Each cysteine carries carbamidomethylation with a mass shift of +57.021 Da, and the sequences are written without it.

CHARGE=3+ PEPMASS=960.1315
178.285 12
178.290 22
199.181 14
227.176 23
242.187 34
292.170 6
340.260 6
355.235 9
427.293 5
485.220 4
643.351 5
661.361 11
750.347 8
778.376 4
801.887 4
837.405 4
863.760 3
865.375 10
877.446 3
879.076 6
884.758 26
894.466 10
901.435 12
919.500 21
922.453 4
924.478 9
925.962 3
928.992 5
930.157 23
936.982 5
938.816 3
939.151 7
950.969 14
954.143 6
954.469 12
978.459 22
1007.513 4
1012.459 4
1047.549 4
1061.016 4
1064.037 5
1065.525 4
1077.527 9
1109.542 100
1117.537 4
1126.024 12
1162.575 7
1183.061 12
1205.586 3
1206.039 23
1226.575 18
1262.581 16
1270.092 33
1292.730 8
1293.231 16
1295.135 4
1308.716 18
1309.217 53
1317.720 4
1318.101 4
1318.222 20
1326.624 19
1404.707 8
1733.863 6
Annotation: {"y6": 750.347, "y7 +D": 865.375, "y8 +L": 978.459, "y9 +V": 1077.527, "y10 +Q": 1205.586, "y17++": 1012.459, "y20++ +GGL": 1126.024, "y21++ +C": 1206.039, "y22++ +I": 1262.581, "b2 +II": 227.176, "b3 +Q": 355.235, "b14++": 801.887, "b15++ +A": 837.405, "b16++ +Q": 901.435, "b17++ +V": 950.969, "b18++ +L": 1007.513, "y23-NH3++": 1318.101, "a2": 199.181}
Ranking:
1) IIQICGGLSDREMEAQVLDSMDLER (90%)
Chemical formula: C118H200N34O43S3 | Calculated monoisotopic mass: 2877.3671 Da | Share of listed intensity explained: 24% | Source protein: Elongation factor 4 (lepA, P60787) | Order taken from the database: G6-L8, S9-E14, S20-R25

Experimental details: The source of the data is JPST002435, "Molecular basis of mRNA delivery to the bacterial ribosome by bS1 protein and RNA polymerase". In terms of species, the sample is from Escherichia coli. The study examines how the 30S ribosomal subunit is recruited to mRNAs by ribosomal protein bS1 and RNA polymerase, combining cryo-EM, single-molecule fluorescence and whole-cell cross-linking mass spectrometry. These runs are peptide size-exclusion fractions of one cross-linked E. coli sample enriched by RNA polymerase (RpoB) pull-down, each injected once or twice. Enzyme used for proteolysis: trypsin. Instrument = Orbitrap Fusion Lumos; fragmentation = HCD.